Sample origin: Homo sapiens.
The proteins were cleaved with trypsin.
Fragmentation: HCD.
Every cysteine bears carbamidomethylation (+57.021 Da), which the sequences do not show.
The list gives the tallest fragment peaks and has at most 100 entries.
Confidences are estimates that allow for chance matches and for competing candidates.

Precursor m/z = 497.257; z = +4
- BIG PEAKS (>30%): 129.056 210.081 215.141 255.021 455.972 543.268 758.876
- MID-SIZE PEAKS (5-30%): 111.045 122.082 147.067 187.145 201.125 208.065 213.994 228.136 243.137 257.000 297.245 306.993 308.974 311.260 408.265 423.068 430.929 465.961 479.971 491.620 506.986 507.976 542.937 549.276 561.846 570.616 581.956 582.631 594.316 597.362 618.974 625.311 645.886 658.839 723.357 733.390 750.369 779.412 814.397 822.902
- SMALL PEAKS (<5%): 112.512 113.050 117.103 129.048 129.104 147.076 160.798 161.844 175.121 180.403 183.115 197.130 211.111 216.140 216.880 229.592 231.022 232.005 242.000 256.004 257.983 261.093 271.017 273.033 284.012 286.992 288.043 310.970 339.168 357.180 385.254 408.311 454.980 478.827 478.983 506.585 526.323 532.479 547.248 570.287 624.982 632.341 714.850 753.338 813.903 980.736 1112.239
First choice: LEVQAEEERKQVENER
How sure: 99%
Matched intensity: 28%; Bonds covered: 9 of 15; Source protein: Pinin (PNN, Q9H307); Organism: Homo sapiens
Fragment matches: 175.121 y1 +R | 547.248 y4 +ENE | 594.316 y9++ | 658.839 y10++ +E | 723.357 y11++ +E | 758.876 y12++ +A | 822.902 y13++ +Q | 581.956 y14+++ +V | 624.982 y15+++ +E | 243.137 b2 +LE | 714.850 y11-NH3++ | 750.369 y12-NH3++ | 813.903 y13-H2O++ | 814.397 y13-NH3++ | 215.141 a2 | 339.168 internal-EVQ-H2O | 357.180 internal-EVQ | 625.311 y15+++ isotope